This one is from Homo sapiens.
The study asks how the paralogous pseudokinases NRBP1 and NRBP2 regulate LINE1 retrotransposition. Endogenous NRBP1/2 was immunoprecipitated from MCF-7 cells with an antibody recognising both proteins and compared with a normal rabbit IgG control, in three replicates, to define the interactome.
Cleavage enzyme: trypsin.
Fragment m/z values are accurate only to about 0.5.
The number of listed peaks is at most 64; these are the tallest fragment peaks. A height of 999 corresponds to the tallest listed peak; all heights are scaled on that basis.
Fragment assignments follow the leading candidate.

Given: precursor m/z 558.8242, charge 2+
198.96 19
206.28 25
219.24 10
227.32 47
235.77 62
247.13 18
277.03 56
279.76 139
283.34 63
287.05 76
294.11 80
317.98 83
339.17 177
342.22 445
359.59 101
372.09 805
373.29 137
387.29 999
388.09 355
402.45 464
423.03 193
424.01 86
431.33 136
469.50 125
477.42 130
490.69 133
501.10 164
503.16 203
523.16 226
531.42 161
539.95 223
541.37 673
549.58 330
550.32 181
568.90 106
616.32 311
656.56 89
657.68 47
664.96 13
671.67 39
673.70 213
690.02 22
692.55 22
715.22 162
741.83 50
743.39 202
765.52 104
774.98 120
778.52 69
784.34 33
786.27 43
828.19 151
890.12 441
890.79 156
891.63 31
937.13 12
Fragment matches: 372.09 (y(6)^2+) | 402.45 (y(3)) | 501.10 (y(4)) | 503.16 (b(4)) | 549.58 (precursor-H2O^2+) | 616.32 (b(5)) | 715.22 (b(6)) | 743.39 (y(6)) | 890.12 (y(7))
Proposed sequence: [Acetyl]-AIFEIVLNR
Confidence: 75%
Observed mass: 1115.634 Da